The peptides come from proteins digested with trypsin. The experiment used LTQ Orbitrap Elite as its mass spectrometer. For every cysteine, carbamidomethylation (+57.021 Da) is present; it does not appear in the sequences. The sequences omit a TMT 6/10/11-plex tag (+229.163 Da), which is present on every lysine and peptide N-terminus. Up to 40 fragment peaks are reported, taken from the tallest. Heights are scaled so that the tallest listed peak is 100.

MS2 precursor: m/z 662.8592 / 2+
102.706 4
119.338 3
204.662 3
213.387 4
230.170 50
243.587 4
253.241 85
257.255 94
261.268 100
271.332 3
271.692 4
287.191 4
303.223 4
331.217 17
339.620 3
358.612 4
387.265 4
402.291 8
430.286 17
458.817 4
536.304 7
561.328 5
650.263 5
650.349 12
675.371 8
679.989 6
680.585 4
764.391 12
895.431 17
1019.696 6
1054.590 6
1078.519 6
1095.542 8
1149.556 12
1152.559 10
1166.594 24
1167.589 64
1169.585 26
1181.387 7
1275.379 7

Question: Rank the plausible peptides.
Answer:
1. TVMNNCK [99%]

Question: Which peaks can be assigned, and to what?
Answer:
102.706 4 none
119.338 3 none
204.662 3 none
213.387 4 none
230.170 50 tag ion
243.587 4 none
253.241 85 none
257.255 94 none
261.268 100 none
271.332 3 none
271.692 4 none
287.191 4 none
303.223 4 a1
331.217 17 b1
339.620 3 none
358.612 4 none
387.265 4 none
402.291 8 a2
430.286 17 b2
458.817 4 none
536.304 7 y2
561.328 5 b3
650.263 5 none
650.349 12 y3
675.371 8 b4
679.989 6 none
680.585 4 none
764.391 12 y4
895.431 17 y5
1019.696 6 none
1054.590 6 none
1078.519 6 none
1095.542 8 none
1149.556 12 none
1152.559 10 none
1166.594 24 none
1167.589 64 none
1169.585 26 none
1181.387 7 none
1275.379 7 none

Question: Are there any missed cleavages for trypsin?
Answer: There are none.

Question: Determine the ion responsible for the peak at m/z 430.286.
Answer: The peak at m/z 430.286 comes from b2, that is, the first 2 residues (TV), charge 1+.

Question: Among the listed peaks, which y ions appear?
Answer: y2, y3, y4 and y5.